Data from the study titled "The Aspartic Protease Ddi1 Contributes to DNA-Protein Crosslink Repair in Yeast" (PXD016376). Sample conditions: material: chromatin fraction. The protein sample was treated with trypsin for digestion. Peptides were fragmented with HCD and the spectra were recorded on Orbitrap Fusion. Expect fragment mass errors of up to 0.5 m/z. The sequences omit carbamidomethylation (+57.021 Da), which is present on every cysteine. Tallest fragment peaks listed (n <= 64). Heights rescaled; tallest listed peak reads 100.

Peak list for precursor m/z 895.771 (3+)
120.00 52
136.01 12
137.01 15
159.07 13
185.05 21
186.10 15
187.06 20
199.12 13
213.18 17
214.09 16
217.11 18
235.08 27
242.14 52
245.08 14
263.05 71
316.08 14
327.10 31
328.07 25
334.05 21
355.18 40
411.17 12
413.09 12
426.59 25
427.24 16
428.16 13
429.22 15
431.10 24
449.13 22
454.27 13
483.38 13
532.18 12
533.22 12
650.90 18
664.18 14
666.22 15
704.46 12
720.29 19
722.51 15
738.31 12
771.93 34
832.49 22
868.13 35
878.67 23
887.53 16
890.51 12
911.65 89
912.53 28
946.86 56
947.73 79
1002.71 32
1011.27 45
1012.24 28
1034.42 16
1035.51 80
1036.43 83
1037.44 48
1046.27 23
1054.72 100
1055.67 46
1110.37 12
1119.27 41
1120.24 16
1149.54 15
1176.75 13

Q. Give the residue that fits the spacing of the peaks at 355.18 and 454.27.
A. The spacing comes out at 99.09. That corresponds to valine (V), residue mass 99.07.

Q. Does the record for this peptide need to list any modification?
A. Yes, the peptide is modified: a heavy SILAC label on R16 and a heavy SILAC label on K25.

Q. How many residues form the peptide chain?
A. Number of residues: 25.

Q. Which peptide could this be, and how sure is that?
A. FDADESQASASAVTDR[Label:13C(6)15N(4)]QDDVLVISK[Label:13C(6)15N(2)] (0.99)

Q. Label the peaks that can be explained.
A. 242.14 -> y2, 355.18 -> y3, 454.27 -> y4, 666.22 -> y6, 832.49 -> y15²⁺, 868.13 -> y16²⁺, 911.65 -> y17²⁺, 946.86 -> y18²⁺, 1011.27 -> y19²⁺, 1054.72 -> y20²⁺, 1119.27 -> y21²⁺, 1176.75 -> y22²⁺, 263.05 -> b2, 334.05 -> b3, 449.13 -> b4, 137.01 -> y1-H2O, 245.08 -> b2-H2O, 316.08 -> b3-H2O, 431.10 -> b4-H2O, 235.08 -> a2, 120.00 -> F immonium

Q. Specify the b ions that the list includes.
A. b2, b3 and b4.